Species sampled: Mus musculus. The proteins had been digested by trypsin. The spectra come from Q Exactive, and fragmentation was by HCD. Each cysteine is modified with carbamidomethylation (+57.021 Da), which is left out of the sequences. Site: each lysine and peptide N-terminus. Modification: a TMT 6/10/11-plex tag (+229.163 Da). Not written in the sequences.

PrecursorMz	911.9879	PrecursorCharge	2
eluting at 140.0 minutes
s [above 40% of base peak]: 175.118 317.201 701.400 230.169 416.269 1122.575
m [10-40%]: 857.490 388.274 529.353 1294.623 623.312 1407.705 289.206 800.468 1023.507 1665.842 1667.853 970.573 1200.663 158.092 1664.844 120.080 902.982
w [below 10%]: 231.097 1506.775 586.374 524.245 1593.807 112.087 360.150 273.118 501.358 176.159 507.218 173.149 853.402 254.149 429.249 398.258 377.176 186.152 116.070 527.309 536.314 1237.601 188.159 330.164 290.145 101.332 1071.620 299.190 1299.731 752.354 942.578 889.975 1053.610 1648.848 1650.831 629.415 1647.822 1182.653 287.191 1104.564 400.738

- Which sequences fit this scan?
  1) SVLGDVGITEVFSDR (0.99)

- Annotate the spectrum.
  m/z 112.087: immonium R-NH3
m/z 120.080: immonium F
m/z 158.092: y1-NH3
m/z 175.118: y1
m/z 230.169: whole tag
m/z 231.097: TE internal
m/z 273.118: y2-NH3
m/z 289.206: a1
m/z 290.145: y2
m/z 317.201: b1
m/z 330.164: TEV internal
m/z 360.150: y3-NH3
m/z 377.176: y3
m/z 388.274: a2
m/z 398.258: b2-H2O
m/z 416.269: b2
m/z 501.358: a3
m/z 507.218: y4-NH3
m/z 524.245: y4
m/z 529.353: b3
m/z 586.374: b4
m/z 623.312: y5
m/z 701.400: b5
m/z 752.354: y6
m/z 800.468: b6
m/z 853.402: y7
m/z 857.490: b7
m/z 902.982: prec-H2O++
m/z 942.578: a8
m/z 970.573: b8
m/z 1023.507: y9
m/z 1053.610: b9-H2O
m/z 1071.620: b9
m/z 1104.564: y10-H2O
m/z 1122.575: y10
m/z 1182.653: b10-H2O
m/z 1200.663: b10
m/z 1237.601: y11
m/z 1294.623: y12
m/z 1299.731: b11
m/z 1407.705: y13
m/z 1506.775: y14
m/z 1648.848: b14

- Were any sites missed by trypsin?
  Missed cleavages: none.

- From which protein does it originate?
  Alpha-1-antiproteinase (SERPINA1, P34955, Bos taurus), residues 323 to 337.

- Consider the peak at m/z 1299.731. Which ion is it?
  The identity of the m/z 1299.731 peak is b11: the first 11 residues (SVLGDVGITEV), charge 1+.

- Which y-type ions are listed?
  y1, y2, y3, y4, y5, y6, y7, y9, y10, y11, y12, y13 and y14.